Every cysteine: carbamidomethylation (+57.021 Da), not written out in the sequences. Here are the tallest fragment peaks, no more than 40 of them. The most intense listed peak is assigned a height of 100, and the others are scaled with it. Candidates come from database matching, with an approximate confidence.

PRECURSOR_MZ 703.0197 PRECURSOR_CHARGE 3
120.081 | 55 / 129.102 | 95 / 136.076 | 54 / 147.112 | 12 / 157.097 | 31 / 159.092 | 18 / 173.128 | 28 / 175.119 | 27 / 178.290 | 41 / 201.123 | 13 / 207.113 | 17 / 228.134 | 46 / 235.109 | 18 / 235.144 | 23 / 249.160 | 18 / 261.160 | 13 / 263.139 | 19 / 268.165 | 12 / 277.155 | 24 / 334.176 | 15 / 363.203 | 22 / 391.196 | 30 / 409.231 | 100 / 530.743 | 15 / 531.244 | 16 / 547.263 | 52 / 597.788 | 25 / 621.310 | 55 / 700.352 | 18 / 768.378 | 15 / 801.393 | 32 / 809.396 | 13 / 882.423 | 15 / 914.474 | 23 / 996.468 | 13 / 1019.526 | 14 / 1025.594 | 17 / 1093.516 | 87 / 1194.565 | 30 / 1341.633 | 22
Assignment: GVAYVYLFTPNNFPDPHR
Probability: 99%
Formula: C100H139N25O26
Measured neutral mass: 2106.037 Da
Residues the ladder does not order: G1-V2, Y6-L7, P14-D15, P16-H17
Peaks accounted for:
  409.231 y3
  129.102 a2
  1093.516 y9
  621.310 y5
  120.081 F immonium
  136.076 Y immonium
  547.263 y9²⁺
  228.134 b3
  157.097 b2
  1194.565 y10
  391.196 b4
  175.119 y1
  597.788 y10²⁺
  277.155 internal YL
  235.144 internal YV-CO
  1341.633 y11
  363.203 a4
  263.139 internal YV
  235.109 internal AY
  249.160 internal YL-CO
  207.113 internal AY-CO
  768.378 y6
  882.423 y7
  334.176 internal VAY
  996.468 y8
  809.396 y13²⁺
  261.160 internal LF

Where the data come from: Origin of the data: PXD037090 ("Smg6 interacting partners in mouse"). The sample analysed here came from Mus musculus. Recorded for this sample: material: chromatoid body from testis; genotype: control (Smg6 floxed, Ngn3-Cre negative); extract: DDX4 immunoprecipitation (chromatoid body isolation). Digestion: trypsin. For these measurements the instrument was LTQ Orbitrap Elite and fragmentation was done by HCD.